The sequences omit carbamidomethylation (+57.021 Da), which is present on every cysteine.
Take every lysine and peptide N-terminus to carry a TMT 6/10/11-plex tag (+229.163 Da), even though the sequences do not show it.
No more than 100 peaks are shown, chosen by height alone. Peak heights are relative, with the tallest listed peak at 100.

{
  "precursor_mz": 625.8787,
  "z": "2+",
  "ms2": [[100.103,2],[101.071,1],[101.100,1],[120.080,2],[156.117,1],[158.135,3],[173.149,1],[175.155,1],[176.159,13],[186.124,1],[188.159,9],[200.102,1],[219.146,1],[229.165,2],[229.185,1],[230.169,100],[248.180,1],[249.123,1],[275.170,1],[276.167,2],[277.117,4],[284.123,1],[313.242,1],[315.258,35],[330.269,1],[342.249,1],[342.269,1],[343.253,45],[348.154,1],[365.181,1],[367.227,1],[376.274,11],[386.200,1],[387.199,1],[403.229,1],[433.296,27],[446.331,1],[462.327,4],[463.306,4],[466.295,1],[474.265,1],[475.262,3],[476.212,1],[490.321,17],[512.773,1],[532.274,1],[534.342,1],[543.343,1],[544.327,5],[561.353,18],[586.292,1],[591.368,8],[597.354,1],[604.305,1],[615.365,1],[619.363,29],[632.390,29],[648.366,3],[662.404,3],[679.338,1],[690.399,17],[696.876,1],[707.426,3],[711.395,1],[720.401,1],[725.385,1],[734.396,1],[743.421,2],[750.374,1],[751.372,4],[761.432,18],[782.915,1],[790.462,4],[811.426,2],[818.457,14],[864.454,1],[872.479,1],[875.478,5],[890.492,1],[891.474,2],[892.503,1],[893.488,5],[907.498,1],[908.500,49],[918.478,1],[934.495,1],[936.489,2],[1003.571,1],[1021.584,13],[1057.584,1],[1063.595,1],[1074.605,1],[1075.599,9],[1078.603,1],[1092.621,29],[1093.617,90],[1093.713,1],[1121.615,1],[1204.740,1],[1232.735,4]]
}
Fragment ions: 376.27 = y1, 433.30 = y2, 561.35 = y3, 632.39 = y4, 761.43 = y5, 908.50 = y6, 343.25 = b1, 490.32 = b2, 619.36 = b3, 690.40 = b4, 818.46 = b5, 875.48 = b6, 543.34 = y3-H2O, 544.33 = y3-NH3, 615.37 = y4-NH3, 743.42 = y5-H2O, 890.49 = y6-H2O, 891.47 = y6-NH3, 315.26 = a1, 462.33 = a2, 591.37 = a3, 662.40 = a4, 790.46 = a5, 200.10 = int. AQ, 249.12 = int. FE-CO, 277.12 = int. FE, 348.15 = int. FEA, 476.21 = int. FEAQ, 101.07 = imm(Q), 120.08 = imm(F), 230.17 = cleaved tag
Suggested sequence: IFEAQGK (99%)
Modified residues: only the fixed ones; Molecular formula: C52[13C]8H97N11[15N]2O15; Calculated monoisotopic mass: 1249.7436 Da; Explained intensity: 65%; Backbone bonds with an ion: 6 of 6; Protein match: Malate dehydrogenase, cytoplasmic (NEMVEDRAFT_v1g185681, A7S4V3); Residues: 108-114; Precursor neutral mass: 1249.743 Da; Residues the ladder does not order: none

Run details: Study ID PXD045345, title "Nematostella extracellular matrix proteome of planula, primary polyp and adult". This one is from Nematostella vectensis. The sample: material: decellularized mesoglea (extracellular matrix). The proteins had been digested by trypsin. For these measurements the instrument was Q Exactive.